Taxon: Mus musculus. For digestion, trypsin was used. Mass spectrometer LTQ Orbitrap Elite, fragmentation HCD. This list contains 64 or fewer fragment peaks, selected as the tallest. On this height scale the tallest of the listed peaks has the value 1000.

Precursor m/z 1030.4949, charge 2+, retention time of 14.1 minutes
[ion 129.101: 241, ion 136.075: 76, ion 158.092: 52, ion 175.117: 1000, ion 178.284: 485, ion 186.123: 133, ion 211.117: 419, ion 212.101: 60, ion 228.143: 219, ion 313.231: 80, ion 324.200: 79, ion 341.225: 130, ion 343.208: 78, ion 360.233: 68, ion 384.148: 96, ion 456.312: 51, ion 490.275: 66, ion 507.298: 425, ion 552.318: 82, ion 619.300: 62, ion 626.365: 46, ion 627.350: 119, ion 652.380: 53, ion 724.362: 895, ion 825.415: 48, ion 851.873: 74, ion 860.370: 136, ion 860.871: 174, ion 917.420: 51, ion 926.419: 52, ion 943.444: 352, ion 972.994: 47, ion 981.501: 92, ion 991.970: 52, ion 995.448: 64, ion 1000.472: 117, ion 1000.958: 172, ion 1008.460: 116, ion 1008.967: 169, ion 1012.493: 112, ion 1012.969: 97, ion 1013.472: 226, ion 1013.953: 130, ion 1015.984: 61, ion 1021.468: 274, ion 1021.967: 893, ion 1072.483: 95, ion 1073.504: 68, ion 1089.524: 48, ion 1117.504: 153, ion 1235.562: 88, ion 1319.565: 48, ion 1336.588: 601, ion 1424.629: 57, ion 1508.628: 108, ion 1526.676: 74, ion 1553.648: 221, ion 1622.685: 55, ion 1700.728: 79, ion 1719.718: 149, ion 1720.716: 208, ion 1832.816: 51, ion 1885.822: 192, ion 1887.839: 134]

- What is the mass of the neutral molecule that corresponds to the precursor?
  The value is 2058.975 Da, the product of (m/z − 1.00728) and 2.

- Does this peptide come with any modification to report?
  No modification to report.

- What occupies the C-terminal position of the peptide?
  The residue is arginine (R).

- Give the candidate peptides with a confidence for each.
  #1 ARLPNGDTYEGSYEFGKR (very strong)

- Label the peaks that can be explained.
  175.117: y1
360.233: y3
507.298: y4
943.444: y8
1072.483: y9
1235.562: y10
1336.588: y11
1508.628: y13
1622.685: y14
1719.718: y15
860.370: y15²⁺
1832.816: y16
228.143: b2
341.225: b3
552.318: b5
724.362: b7
825.415: b8
1117.504: b10
1424.629: b13
1553.648: b14
1700.728: b15
1885.822: b17
158.092: y1-NH3
343.208: y3-NH3
490.275: y4-NH3
619.300: y5-NH3
926.419: y8-NH3
1319.565: y11-NH3
851.873: y15-NH3²⁺
211.117: b2-NH3
324.200: b3-NH3
313.231: a3
1089.524: a10
1021.468: parent-H2O²⁺
1021.967: parent-NH3²⁺
186.123: int GK
212.101: int PN
384.148: int PNGD
136.075: immonium Y
860.871: y15²⁺ 13C
1720.716: y15 13C

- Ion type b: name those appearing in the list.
  b2, b3, b5, b7, b8, b10, b13, b14, b15 and b17.